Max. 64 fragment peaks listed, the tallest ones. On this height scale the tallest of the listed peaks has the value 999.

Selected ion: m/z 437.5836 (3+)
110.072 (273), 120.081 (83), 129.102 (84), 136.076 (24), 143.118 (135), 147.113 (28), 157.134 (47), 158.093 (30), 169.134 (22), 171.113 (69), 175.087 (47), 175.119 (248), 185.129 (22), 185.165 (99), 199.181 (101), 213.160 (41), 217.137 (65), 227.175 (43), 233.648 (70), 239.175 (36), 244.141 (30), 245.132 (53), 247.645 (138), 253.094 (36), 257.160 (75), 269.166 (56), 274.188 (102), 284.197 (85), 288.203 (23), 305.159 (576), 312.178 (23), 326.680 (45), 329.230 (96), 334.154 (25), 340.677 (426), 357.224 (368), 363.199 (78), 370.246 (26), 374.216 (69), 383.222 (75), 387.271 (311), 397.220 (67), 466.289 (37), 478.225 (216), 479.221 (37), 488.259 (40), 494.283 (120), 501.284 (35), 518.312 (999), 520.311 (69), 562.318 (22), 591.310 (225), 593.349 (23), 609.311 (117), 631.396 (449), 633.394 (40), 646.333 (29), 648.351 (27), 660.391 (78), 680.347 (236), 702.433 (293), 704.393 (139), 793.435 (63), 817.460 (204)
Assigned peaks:
- 175.119: y1+ +R
- 274.188: y2+ +V
- 387.271: y3+ +I
- 518.312: y4+ +M
- 631.396: y5+ +I
- 702.433: y6+ +A
- 817.460: y7+ +D
- 244.141: b2+ +RS
- 357.224: b3+ +L
- 494.283: b4+ +H
- 247.645: b4++
- 609.311: b5+ +D
- 305.159: b5++
- 680.347: b6+ +A
- 340.677: b6++
- 793.435: b7+ +I
- 397.220: b7++
- 158.093: y1-NH3+
- 257.160: y2-NH3+
- 370.246: y3-NH3+
- 501.284: y4-NH3+
- 329.230: a3+
- 466.289: a4+
- 157.134: int AI-CO
- 185.129: int AI
- 185.165: int IV-CO
- 213.160: int IV
- 217.137: int IM-CO
- 245.132: int IM
- 253.094: int HD
- 110.072: imm H
Assignment: RSLHDAIMIVR, probability 99%
PTMs: none
Error: +0.1 ppm
Precursor neutral mass: 1309.729 Da
Order taken from the database: R1-S2

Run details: Taxonomy: Homo sapiens. The technique used to fragment the peptides was HCD.